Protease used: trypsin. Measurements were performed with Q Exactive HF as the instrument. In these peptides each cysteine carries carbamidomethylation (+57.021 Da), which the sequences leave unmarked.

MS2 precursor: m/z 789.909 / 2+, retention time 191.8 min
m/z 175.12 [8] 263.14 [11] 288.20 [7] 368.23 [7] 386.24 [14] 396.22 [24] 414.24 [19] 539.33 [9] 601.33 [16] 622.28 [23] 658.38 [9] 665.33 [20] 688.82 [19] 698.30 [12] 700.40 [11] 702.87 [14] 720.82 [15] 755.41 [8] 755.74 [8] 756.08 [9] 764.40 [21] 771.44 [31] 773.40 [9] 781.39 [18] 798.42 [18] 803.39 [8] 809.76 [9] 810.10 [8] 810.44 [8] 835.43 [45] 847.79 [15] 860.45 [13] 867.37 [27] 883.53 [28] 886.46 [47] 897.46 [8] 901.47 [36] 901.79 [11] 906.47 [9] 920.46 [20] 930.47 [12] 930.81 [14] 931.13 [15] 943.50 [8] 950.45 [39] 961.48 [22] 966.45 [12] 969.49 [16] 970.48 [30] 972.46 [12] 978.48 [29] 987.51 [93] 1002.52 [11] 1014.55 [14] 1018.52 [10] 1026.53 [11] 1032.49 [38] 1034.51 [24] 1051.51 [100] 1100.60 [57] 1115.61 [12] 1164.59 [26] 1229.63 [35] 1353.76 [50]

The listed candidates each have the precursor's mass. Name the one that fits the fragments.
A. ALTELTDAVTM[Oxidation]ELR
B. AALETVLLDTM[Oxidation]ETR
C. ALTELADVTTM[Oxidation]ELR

Final answer: A, ALTELTDAVTM[Oxidation]ELR.

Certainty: 0.99
Ion assignments:
| m/z | ion |
|---|---|
| 175.12 | y1 |
| 288.20 | y2 |
| 601.33 | y5-CH4SO |
| 665.33 | y5 |
| 700.40 | y6-CH4SO |
| 764.40 | y6 |
| 781.39 | parent-NH3^2 |
| 835.43 | y7 |
| 886.46 | y8-CH4SO |
| 950.45 | y8 |
| 987.51 | y9-CH4SO |
| 1051.51 | y9 |
| 1100.60 | y10-CH4SO |
| 1164.59 | y10 |
| 1229.63 | y11-CH4SO |